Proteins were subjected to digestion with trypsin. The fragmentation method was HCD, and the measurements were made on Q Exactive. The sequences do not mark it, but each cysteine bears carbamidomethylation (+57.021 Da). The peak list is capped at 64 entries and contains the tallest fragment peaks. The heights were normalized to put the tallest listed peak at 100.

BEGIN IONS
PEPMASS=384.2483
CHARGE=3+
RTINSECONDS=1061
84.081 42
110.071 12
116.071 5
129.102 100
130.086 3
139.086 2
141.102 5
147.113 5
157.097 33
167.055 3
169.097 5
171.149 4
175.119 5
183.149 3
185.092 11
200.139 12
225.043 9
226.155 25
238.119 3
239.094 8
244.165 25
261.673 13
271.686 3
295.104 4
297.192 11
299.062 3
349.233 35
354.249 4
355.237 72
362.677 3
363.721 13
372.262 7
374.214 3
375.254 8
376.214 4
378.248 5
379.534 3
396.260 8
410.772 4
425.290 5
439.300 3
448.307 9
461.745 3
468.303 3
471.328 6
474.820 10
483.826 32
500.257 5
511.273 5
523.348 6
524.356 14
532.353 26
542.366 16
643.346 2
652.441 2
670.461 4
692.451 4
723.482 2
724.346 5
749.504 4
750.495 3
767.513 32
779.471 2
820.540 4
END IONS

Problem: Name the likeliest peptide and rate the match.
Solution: SPAKPKAVKPK
Certainty: 0.99
Alternative assignments: none close

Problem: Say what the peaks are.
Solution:
84.081,imm(K-17)
129.102,y1-18
130.086,y1-17
141.102,internal-PA-28
147.113,y1
157.097,a2
169.097,internal-PA
185.092,b2
200.139,internal-AK
226.155,y2-18
238.119,b3-18
244.165,y2
271.686,y5(2+)
297.192,internal-PAK
354.249,y3-18
355.237,y3-17
372.262,y3
378.248,prec-18(3+)
396.260,internal-PKAV
425.290,internal-AKPK
448.307,y8(2+)
471.328,y4
483.826,y9(2+)
524.356,internal-PKAVK
532.353,y10(2+)
542.366,y5
670.461,y6
767.513,y7
779.471,b8

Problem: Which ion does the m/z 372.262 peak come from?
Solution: m/z 372.262 is labelled y3, which refers to the last 3 residues (KPK), charge 1+.

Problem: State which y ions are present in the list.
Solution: y1, y2, y3, y4, y5, y6, y7, y8, y9 and y10.

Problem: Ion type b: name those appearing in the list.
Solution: b2 and b8.